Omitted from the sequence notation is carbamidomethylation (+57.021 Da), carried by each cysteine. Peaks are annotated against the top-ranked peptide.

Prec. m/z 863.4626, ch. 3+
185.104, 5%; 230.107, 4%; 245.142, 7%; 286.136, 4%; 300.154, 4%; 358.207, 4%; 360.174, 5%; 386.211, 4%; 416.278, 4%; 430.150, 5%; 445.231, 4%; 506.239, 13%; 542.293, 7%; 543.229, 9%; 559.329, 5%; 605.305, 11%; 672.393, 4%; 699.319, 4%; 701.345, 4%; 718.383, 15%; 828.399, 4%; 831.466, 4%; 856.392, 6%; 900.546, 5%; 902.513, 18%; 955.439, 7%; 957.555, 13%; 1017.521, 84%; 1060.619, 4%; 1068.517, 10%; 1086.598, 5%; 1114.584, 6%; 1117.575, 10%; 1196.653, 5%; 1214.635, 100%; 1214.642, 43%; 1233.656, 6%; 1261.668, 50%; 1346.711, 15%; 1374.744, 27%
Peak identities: 300.154 internal LAD | 506.239 b4 | 605.305 b5 | 718.383 b6 | 831.466 b7 | 900.546 y8 | 902.513 b8 | 957.555 y9 | 1017.521 b9 | 1086.598 a10 | 1114.584 b10 | 1117.575 y10 | 1196.653 y11-H2O | 1214.642 y11 | 1233.656 a11 | 1261.668 b11 | 1374.744 b12
Peptide matches:
1. SRFDVILADPFIPCGDLLAEVLK (confidence 99%)
PTMs: only the fixed ones
Bond coverage: 12 of 22

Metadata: Protein cleavage by trypsin.